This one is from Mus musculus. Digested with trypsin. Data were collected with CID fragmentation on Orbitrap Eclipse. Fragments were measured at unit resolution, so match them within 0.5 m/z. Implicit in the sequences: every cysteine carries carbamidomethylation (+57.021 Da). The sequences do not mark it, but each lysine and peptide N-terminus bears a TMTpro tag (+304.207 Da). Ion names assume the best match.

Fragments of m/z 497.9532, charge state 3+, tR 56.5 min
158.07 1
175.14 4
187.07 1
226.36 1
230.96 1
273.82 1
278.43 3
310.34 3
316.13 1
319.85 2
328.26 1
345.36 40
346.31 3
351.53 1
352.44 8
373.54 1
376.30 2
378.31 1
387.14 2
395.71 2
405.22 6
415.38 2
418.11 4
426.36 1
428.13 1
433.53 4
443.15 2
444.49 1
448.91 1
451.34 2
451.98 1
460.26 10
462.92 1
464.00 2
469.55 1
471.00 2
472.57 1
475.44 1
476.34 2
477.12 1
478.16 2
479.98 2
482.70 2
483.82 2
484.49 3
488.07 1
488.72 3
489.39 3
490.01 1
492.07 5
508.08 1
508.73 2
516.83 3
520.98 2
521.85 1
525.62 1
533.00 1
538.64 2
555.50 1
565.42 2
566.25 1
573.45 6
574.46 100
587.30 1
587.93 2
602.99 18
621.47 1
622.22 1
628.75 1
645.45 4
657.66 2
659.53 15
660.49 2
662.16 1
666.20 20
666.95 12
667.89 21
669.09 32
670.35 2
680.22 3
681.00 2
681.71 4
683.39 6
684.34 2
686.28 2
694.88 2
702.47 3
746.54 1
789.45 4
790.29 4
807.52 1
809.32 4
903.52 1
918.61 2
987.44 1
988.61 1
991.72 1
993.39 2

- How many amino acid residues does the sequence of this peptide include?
  10 residues.

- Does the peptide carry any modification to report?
  The answer is no.

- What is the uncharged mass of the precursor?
  Neutral mass: 1490.838 Da; formula: (m/z − 1.00728) × 3.

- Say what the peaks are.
  b2 or b7^2	574.46
y3	345.36
b8^2	602.99
b9^2	659.53
y4	460.26
y5	573.45
y7	789.45
y1	175.14
y6	702.47
b7-H2O^2	565.42

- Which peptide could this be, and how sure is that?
  #1 RLESELDGLR (0.99)